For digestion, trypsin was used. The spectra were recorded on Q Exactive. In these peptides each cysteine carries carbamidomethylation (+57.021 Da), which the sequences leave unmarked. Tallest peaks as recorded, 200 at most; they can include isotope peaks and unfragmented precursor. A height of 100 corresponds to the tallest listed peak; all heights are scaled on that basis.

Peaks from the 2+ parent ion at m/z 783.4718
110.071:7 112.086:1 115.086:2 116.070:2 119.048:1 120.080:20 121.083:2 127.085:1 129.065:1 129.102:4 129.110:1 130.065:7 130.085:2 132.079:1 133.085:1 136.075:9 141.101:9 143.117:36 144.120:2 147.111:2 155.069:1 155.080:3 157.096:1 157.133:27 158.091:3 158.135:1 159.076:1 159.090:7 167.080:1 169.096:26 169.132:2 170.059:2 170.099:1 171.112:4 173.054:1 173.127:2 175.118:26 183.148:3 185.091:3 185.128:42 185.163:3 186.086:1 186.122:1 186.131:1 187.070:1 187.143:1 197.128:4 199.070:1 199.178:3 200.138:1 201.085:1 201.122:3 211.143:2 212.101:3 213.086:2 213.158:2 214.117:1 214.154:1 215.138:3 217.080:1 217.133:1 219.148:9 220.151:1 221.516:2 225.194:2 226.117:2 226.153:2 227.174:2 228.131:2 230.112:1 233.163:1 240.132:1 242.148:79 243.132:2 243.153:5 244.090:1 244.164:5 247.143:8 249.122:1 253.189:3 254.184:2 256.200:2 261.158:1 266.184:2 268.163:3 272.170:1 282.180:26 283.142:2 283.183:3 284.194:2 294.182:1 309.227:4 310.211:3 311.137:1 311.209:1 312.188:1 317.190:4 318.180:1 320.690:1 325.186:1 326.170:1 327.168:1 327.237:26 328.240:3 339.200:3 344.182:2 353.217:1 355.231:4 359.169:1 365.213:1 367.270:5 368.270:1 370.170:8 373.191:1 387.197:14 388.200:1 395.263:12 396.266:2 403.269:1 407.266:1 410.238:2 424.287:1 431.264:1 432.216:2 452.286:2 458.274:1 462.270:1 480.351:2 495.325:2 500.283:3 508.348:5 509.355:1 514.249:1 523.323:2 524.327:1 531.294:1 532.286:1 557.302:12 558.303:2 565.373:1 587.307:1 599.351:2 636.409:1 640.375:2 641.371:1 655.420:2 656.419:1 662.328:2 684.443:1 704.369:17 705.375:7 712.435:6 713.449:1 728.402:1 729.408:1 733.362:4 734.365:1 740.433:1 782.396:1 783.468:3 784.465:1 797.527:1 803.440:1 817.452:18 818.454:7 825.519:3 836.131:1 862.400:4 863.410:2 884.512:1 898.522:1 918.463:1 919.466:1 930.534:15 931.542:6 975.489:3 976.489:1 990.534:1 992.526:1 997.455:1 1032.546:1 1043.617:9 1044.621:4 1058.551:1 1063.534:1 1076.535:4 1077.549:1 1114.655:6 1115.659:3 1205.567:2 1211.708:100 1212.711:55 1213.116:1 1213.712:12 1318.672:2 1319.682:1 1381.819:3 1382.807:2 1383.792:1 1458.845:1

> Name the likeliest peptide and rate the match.
ALGIPAIILFGIPDR, secure

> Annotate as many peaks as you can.
Imm-R-NH3: 112.09
Imm-F: 120.08
Imm-F isotope: 121.08
int PA-CO: 141.10
int LG-CO: 143.12
int LG-CO isotope: 144.12
a2: 157.13
y1-NH3: 158.09
a2 isotope: 158.14
int PA: 169.10
int PA isotope: 170.10
int LG: 171.11
y1: 175.12
int IP-CO: 183.15
int PD-CO: 185.09
b2: 185.13
int II-CO: 199.18
int IP: 211.14
int PD: 213.09
a3: 214.15
int II: 227.17
int LF-CO: 233.16
b3: 242.15
b3 isotope: 243.15
int LF: 261.16
int GIP: 268.16
int IPA: 282.18
int IPA isotope: 283.18
int LGI: 284.19
int LFG: 318.18
int IPD: 326.17
a4: 327.24
a4 isotope: 328.24
int GIPA: 339.20
b4: 355.23
y3-NH3: 370.17
y3: 387.20
y3 isotope: 388.20
int IPAI: 395.26
int IPAI isotope: 396.27
a5: 424.29
int ILFG: 431.26
b5: 452.29
a6: 495.33
y4: 500.28
int PAIIL: 508.35
int PAIIL isotope: 509.36
b6: 523.32
b6 isotope: 524.33
y5: 557.30
y5 isotope: 558.30
b7: 636.41
y6: 704.37
y6 isotope: 705.38
precursor++: 783.47
y7: 817.45
y7 isotope: 818.45
y8: 930.53
y8 isotope: 931.54
y9: 1043.62
y9 isotope: 1044.62
y10: 1114.66
y10 isotope: 1115.66
y11: 1211.71
y11 isotope: 1212.71
y11 2nd isotope: 1213.71
y13: 1381.82

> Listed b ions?
b2, b3, b4, b5, b6 and b7.

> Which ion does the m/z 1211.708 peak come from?
The ion observed at m/z 1211.708 is y11. It represents the last 11 residues (PAIILFGIPDR), charge 1+.

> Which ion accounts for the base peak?
The annotation at m/z 1211.708 is y11, which stands for the last 11 residues (PAIILFGIPDR), charge 1+.